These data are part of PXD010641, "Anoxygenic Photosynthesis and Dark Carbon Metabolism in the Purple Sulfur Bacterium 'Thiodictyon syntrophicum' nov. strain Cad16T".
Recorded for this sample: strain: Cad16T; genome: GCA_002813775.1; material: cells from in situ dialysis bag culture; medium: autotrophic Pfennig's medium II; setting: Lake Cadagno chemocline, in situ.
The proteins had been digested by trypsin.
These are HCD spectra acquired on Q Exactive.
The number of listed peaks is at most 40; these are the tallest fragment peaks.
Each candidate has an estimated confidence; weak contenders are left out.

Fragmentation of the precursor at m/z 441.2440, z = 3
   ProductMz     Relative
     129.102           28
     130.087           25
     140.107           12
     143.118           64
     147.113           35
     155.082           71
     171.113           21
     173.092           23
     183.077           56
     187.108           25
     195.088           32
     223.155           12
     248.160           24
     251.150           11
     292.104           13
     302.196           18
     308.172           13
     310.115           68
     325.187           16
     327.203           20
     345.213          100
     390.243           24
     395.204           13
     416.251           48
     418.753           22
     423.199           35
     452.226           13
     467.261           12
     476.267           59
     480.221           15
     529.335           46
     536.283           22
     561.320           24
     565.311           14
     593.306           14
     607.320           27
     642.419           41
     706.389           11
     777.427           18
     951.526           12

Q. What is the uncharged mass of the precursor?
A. 1320.710 Da, found by subtracting 1.00728 from the m/z and multiplying the difference by 3.

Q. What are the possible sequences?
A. EAGLDGHIIAPTK
Assignment confidence: confident, 99%

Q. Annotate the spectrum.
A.
129.102 → y1-H2O+
130.087 → y1-NH3+
143.118 → int. GL-CO
147.113 → y1+
171.113 → int. GL
173.092 → a2+
183.077 → b2-H2O+
195.088 → int. GH
223.155 → int. HI-CO
248.160 → y2+
251.150 → int. HI
308.172 → int. GHI
310.115 → int. DGH
327.203 → y3-H2O+
345.213 → y3+
390.243 → y7++
416.251 → y4+
418.753 → y8++
423.199 → int. LDGH
467.261 → y9-H2O++
476.267 → y9++
529.335 → y5+
561.320 → y11++
642.419 → y6+
951.526 → y9+